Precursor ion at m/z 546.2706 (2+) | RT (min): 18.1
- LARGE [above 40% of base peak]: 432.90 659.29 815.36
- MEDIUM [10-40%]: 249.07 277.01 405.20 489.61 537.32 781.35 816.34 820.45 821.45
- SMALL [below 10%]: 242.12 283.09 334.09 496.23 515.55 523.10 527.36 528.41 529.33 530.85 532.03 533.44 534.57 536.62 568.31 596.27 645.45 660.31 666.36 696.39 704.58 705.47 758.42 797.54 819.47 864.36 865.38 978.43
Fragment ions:
249.07,a2
277.01,b2
334.09,b3
405.20,a4
432.90,b4
489.61,y7++
496.23,y3
537.32,precursor-H2O++
568.31,a5
596.27,b5
659.29,y4
660.31,y4 iso1
758.42,y5
815.36,y6
816.34,y6 iso1
978.43,y7
Match: LYGVYC[Propionamide]FR (70%) / other (30%)

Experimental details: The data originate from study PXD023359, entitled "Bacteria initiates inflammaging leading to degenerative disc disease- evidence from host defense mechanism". The sample analysed here came from Homo sapiens. Cleaved with trypsin. For these measurements the instrument was LTQ Orbitrap Velos and fragmentation was done by CID. Fragment masses are of low resolution, good to about 0.5 m/z.